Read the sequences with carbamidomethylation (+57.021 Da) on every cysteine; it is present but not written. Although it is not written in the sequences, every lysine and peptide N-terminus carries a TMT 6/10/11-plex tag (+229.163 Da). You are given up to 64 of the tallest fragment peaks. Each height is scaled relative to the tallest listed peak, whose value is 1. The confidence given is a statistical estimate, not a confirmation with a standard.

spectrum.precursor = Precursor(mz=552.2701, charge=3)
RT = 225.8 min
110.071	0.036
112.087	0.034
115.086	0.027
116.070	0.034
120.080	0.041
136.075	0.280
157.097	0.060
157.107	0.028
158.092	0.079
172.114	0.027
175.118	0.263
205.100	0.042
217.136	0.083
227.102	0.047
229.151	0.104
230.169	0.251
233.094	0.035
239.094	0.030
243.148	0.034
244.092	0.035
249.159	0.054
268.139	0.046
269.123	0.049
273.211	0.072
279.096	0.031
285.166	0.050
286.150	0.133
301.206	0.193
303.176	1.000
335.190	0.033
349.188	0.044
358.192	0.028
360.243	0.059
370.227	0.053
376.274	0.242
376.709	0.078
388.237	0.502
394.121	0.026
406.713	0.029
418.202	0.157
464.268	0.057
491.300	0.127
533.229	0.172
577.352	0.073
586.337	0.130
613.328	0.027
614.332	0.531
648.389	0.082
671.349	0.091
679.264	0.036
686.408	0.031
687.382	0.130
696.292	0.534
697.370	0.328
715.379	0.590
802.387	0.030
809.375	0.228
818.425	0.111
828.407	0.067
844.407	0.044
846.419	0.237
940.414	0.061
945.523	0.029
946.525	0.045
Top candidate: ASPETMIYDDQR 0.99
Modified residues: only the fixed ones
Molecular formula: C67[13C]4H112N17[15N]O25S
Intensity explained: 79%
Protein: Pyruvate kinase (CHLRE_05g234700v5, A0A2K3DST4)
Position in protein: 1204-1215
Taxon: Chlamydomonas reinhardtii
Matched peaks:
303.176  y2
715.379  b5
696.292  y5
614.332  b4
388.237  b2
697.370  b5-H2O
136.075  imm Y
175.118  y1
230.169  tag ion
846.419  b6
809.375  y6
301.206  b1
533.229  y4
418.202  y3
286.150  y2-NH3
586.337  a4
687.382  a5
818.425  a6
158.092  y1-NH3
273.211  a1
828.407  b6-H2O
940.414  y7
360.243  a2
370.227  b2-H2O
285.166  y2-H2O
227.102  internal PE
205.100  internal TM-CO
679.264  y5-NH3
233.094  internal TM
244.092  internal DQ
112.087  imm R-NH3
279.096  internal YD
157.107  y1-H2O
394.121  internal YDD

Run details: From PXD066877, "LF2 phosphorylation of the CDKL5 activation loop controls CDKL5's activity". The sample was sourced from Chlamydomonas reinhardtii. The sample: method: TMT 6-plex, Q Exactive Plus. Digestion enzyme: trypsin. The fragments were produced by HCD.